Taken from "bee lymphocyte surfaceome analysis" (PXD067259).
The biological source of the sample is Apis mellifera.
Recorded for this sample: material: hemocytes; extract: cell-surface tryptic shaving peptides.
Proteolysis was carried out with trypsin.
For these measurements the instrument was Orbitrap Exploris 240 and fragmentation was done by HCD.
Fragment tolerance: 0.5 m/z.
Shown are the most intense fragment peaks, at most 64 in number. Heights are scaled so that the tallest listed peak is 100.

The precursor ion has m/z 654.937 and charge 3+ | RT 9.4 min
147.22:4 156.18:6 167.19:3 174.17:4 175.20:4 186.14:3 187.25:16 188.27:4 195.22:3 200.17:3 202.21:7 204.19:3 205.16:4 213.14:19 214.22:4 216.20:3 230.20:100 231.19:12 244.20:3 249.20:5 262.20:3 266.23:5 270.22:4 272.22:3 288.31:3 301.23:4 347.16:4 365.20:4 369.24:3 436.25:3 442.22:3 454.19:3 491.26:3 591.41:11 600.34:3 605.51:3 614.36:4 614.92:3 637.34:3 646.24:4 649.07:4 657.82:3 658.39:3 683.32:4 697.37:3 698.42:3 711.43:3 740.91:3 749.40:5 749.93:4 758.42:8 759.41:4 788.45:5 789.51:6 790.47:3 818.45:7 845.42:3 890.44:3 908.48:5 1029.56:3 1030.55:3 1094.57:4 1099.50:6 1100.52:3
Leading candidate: NSYSGHGDSGHQSSNFAPN
Assignment confidence: high
Other contenders: -
PTMs: none; Formula: C80H111N27O32; Calculated monoisotopic mass: 1961.7888 Da; Share of listed intensity explained: 47%; Bond coverage: 10 of 18; Protein match: Protein FAM98B (LOC726679, A0A7M7G8R5); Location: 361-379; Taxon: Apis mellifera
Peak labels:
m/z 230.20: y2
m/z 301.23: y3
m/z 202.21: b2
m/z 365.20: b3
m/z 646.24: b6
m/z 818.45: b8
m/z 1099.50: b11
m/z 614.36: b12^2
m/z 657.82: b13^2
m/z 758.42: b15^2
m/z 213.14: y2-NH3
m/z 347.16: b3-H2O
m/z 491.26: b5-H2O
m/z 174.17: a2
m/z 1100.52: b11+i